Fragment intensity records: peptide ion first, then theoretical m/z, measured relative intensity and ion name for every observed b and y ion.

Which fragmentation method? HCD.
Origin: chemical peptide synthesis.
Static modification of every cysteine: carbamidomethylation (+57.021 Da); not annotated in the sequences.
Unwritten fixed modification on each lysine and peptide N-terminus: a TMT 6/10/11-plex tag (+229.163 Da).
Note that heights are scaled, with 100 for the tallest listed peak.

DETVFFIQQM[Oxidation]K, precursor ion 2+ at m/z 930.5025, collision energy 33
345.20 88 b1
376.28 87 y1
474.24 84 b2
523.31 17 y2
575.29 89 b3
651.37 15 y3
674.36 100 b4
779.43 19 y4
821.42 72 b5
892.51 9 y5
968.49 51 b6
1039.58 7 y6
1081.58 26 b7
1186.65 7 y7
1209.64 12 b8
1285.72 1 y8
1337.69 4 b9
1386.77 1 y9

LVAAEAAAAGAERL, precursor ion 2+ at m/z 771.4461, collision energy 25
288.20 27 y2
343.25 96 b1
442.32 100 b2
513.36 51 b3
545.30 14 y5
584.40 26 b4
616.34 16 y6
687.38 25 y7
705.90 67 b13++
713.44 58 b5
758.42 13 y8
784.48 34 b6
829.45 53 y9
855.51 41 b7
926.55 28 b8
958.50 26 y10
997.59 23 b9
1029.53 31 y11
1100.57 67 y12
1199.64 62 y13
1254.69 17 b12

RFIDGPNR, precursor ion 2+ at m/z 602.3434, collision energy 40
175.12 32 y1
289.16 1 y2
381.23 16 b4++
386.21 2 y3
386.27 11 b1
409.74 2 b5++
443.24 100 y4
458.27 2 b6++
533.34 3 b2
558.26 2 y5
646.42 5 b3
671.35 2 y6
761.45 43 b4
818.42 8 y7

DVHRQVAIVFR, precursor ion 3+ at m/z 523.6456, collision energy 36
175.12 98 y1
291.17 8 b3++
322.19 10 y2
345.20 43 b1
369.22 27 b4++
421.26 12 y3
433.25 8 b5++
444.27 48 b2
482.78 15 b6++
494.81 8 y8++
518.30 100 b7++
534.34 20 y4
563.34 8 y9++
574.84 80 b8++
581.32 18 b3
605.38 52 y5
612.87 75 y10++
624.37 62 b9++
697.91 27 b10++
704.45 35 y6
832.50 75 y7
1148.67 8 b8

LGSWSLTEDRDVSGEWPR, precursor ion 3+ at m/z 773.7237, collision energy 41
175.12 100 y1
272.17 77 y2
343.25 54 b1
400.28 38 b2
458.25 99 y3
487.31 54 b3
551.28 80 y9++
587.29 10 y4
608.79 38 y10++
644.32 39 y5
673.39 42 b4
687.86 9 b10++
731.35 59 y6
745.38 20 b11++
760.42 77 b5
823.89 6 y14++
830.42 67 y7
866.94 14 b14++
873.50 29 b6
916.93 9 y15++
931.46 38 b15++
945.44 41 y8
974.55 14 b7
988.96 14 y17++
1073.03 10 b17++
1103.59 7 b8
1218.62 12 b9

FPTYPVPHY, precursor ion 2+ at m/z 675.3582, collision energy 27
319.14 10 y2
377.24 10 b1
416.19 60 y3
575.34 4 b3
584.82 14 b8++
612.31 5 y5
738.40 27 b4
835.46 6 b5
934.52 100 b6
973.48 6 y8

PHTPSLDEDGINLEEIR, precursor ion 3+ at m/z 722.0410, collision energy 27
175.12 10 y1
232.64 2 b2++
283.17 9 b3++
288.20 15 y2
331.69 2 b4++
375.21 30 b5++
387.21 3 y6++
417.25 13 y3
431.75 12 b6++
443.75 2 y7++
464.28 18 b2
489.27 66 b7++
529.78 1 y9++
546.29 29 y4
553.79 34 b8++
565.33 45 b3
594.30 2 y10++
611.30 52 b9++
639.81 100 b10++
659.37 22 y5
696.35 18 b11++
708.35 1 y12++
749.41 7 b5
753.38 18 b12++
773.42 68 y6
800.40 14 y14++
809.92 5 b13++
850.92 2 y15++
862.50 6 b6
874.44 3 b14++
886.50 8 y7
938.96 2 b15++
943.52 22 y8
977.53 5 b7
1058.55 15 y9
1106.57 2 b8
1187.59 8 y10
1221.59 2 b9
1278.62 4 b10
1302.62 9 y11
1391.70 1 b11
1415.70 1 y12